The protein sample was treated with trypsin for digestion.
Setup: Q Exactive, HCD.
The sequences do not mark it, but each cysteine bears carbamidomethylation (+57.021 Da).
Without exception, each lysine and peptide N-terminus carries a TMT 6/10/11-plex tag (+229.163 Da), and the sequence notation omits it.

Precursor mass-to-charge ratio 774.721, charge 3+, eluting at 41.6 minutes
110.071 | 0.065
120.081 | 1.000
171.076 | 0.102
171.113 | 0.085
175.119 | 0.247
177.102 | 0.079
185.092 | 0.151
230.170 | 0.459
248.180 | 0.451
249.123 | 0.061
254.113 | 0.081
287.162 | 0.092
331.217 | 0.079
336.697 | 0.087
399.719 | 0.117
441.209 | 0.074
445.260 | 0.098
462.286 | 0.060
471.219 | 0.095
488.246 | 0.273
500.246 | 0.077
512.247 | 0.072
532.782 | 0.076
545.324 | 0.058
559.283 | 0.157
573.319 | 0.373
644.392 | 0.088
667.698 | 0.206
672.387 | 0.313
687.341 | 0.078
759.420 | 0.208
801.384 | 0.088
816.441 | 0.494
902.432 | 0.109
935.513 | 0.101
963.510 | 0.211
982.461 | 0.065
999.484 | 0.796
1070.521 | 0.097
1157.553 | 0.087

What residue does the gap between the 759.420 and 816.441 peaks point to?
Gap: 57.021 | Match: glycine (G) | Residue mass: 57.021

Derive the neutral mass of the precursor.
Mass (neutral) 2321.141 Da, computed as (m/z − 1.00728) × 3.

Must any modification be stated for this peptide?
No, none to report.

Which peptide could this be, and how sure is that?
1. TNQVSGFTTSAPTNQAPSER (99%)

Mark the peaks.
| m/z | ion |
|---|---|
| 175.119 | y1 +R |
| 488.246 | y4 +PSE |
| 559.283 | y5 +A |
| 687.341 | y6 +Q |
| 801.384 | y7 +N |
| 902.432 | y8 +T |
| 999.484 | y9 +P |
| 500.246 | y9²⁺ |
| 1070.521 | y10 +A |
| 1157.553 | y11 +S |
| 331.217 | b1 +T |
| 445.260 | b2 +N |
| 573.319 | b3 +Q |
| 672.387 | b4 +V |
| 759.420 | b5 +S |
| 816.441 | b6 +G |
| 963.510 | b7 +F |
| 471.219 | y4-NH3 |
| 982.461 | y9-NH3 |
| 545.324 | a3 |
| 644.392 | a4 |
| 935.513 | a7 |
| 185.092 | int PS |
| 249.123 | int FT |
| 441.209 | int PTNQ |
| 512.247 | int PTNQA |
| 120.081 | immonium F |
| 230.170 | cleaved tag |

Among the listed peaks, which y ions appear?
y1, y4, y5, y6, y7, y8, y9, y10 and y11.

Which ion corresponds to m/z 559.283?
The peak at m/z 559.283 is y5: the last 5 residues (APSER), charge 1+.

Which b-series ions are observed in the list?
b1, b2, b3, b4, b5, b6 and b7.

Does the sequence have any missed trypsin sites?
No.